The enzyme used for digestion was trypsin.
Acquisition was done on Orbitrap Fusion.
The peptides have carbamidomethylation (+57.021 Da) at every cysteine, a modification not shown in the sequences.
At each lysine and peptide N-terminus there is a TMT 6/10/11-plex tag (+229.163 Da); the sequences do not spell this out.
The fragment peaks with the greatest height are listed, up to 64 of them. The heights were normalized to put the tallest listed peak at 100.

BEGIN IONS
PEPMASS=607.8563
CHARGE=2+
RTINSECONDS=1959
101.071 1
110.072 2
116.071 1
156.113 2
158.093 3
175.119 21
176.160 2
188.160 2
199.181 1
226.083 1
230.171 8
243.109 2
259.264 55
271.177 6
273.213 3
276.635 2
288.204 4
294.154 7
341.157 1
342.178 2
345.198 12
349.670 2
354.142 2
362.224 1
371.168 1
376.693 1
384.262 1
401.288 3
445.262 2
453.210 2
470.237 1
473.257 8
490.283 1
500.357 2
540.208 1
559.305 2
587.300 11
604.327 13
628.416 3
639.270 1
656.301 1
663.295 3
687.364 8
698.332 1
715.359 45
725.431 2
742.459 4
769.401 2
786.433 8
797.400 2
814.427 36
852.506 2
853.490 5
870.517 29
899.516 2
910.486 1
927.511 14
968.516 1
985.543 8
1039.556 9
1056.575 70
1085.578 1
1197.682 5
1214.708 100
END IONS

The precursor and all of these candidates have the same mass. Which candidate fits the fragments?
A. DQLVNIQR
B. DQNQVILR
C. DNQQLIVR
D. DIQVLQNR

DQNQVILR, option B.

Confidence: 0.99
Fragment ions: immonium Q 101.071 | y1-NH3 158.093 | y1 175.119 | cleaved tag 230.171 | y2-NH3 271.177 | y2 288.204 | internal NQV 342.178 | b1 345.198 | internal QNQ 371.168 | y3-NH3 384.262 | y3 401.288 | a2 445.262 | internal QNQV 470.237 | b2 473.257 | y4 500.357 | a3 559.305 | b3 587.300 | y5 628.416 | a4 687.364 | b4-NH3 698.332 | b4 715.359 | y6-NH3 725.431 | y6 742.459 | a5 786.433 | b5-NH3 797.400 | b5 814.427 | y7-NH3 853.490 | y7 870.517 | a6 899.516 | b6-NH3 910.486 | b6 927.511 | parent 1214.708